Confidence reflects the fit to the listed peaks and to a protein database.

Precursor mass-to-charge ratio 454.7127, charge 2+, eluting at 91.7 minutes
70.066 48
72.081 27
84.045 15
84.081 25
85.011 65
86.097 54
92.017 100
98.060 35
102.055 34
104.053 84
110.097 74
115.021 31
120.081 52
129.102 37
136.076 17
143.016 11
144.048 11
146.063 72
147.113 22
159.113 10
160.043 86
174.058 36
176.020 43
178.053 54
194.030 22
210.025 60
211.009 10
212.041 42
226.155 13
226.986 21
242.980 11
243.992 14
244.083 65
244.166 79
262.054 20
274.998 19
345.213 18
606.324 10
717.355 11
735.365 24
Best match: (ac)-MENFTPK
ID confidence: 0.99
Other contenders: nothing close
Elemental formula: C40H61N9O13S
Organism: Drosophila melanogaster
Order not shown by the fragments: N3-F4
What each peak is:
70.066 48 imm P
72.081 27 n/a
84.045 15 imm E-H2O
84.081 25 imm K-NH3
85.011 65 n/a
86.097 54 n/a
92.017 100 n/a
98.060 35 n/a
102.055 34 imm E
104.053 84 imm M
110.097 74 n/a
115.021 31 n/a
120.081 52 imm F
129.102 37 y1-H2O+
136.076 17 n/a
143.016 11 n/a
144.048 11 n/a
146.063 72 a1+
147.113 22 y1+
159.113 10 n/a
160.043 86 n/a
174.058 36 b1+
176.020 43 n/a
178.053 54 n/a
194.030 22 n/a
210.025 60 n/a
211.009 10 n/a
212.041 42 n/a
226.155 13 y2-H2O+
226.986 21 n/a
242.980 11 n/a
243.992 14 n/a
244.083 65 n/a
244.166 79 y2+
262.054 20 n/a
274.998 19 n/a
345.213 18 y3+
606.324 10 y5+
717.355 11 y6-H2O+
735.365 24 y6+

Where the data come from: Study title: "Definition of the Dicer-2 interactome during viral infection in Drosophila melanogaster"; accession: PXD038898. Sample: Drosophila melanogaster. Sample conditions: material: whole adult flies; extract: anti-GFP immunoprecipitate. Peptides were produced with trypsin as the protease. The mass spectrometer used for acquisition was Q Exactive.